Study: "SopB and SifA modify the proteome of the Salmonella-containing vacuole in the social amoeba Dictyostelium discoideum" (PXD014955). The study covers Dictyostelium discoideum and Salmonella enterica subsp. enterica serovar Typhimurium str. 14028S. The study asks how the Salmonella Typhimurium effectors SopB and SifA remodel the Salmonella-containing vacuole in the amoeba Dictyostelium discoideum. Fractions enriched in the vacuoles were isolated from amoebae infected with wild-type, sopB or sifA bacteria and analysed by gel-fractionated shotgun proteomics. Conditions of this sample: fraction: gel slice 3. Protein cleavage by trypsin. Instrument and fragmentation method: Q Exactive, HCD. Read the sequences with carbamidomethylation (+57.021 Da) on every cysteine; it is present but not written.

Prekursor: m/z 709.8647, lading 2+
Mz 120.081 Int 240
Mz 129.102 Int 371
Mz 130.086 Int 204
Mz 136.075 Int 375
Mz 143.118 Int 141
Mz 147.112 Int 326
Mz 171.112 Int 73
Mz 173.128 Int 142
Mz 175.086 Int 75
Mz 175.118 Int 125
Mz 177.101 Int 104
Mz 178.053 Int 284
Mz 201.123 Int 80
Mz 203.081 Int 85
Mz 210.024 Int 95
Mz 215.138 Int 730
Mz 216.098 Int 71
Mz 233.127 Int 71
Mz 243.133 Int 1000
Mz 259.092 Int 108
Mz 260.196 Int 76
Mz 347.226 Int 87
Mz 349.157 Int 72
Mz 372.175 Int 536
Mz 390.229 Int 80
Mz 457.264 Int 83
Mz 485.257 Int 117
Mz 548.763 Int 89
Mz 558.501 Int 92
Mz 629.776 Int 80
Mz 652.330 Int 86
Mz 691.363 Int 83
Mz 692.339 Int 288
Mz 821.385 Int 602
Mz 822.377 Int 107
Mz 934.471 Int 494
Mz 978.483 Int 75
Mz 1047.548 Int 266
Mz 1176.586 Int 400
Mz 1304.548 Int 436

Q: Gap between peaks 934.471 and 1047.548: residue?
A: With a residue mass of 113.084, leucine or isoleucine (L/I) matches the gap of 113.077.

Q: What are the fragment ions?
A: 147.112 = y1 +K, 260.196 = y2 +I, 347.226 = y3 +S, 692.339 = y6 +SEE, 821.385 = y7 +E, 934.471 = y8 +I, 1047.548 = y9 +L, 1176.586 = y10 +E, 243.133 = b2 +IE, 372.175 = b3 +E, 485.257 = b4 +L, 129.102 = y1-H2O, 130.086 = y1-NH3, 215.138 = a2, 457.264 = a4, 173.128 = SI-CO internal, 201.123 = SI internal, 259.092 = EE internal

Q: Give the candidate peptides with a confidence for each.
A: IEELIESEESIK (high)

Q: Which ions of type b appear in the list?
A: b2, b3 and b4.

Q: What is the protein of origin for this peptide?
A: BRCT domain-containing protein (DDB_G0292714, Q54D26, Dictyostelium discoideum), residues 333 to 344.

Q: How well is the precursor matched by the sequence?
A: Taking 709.8667 as the calculated m/z, the error equals -2.8 ppm.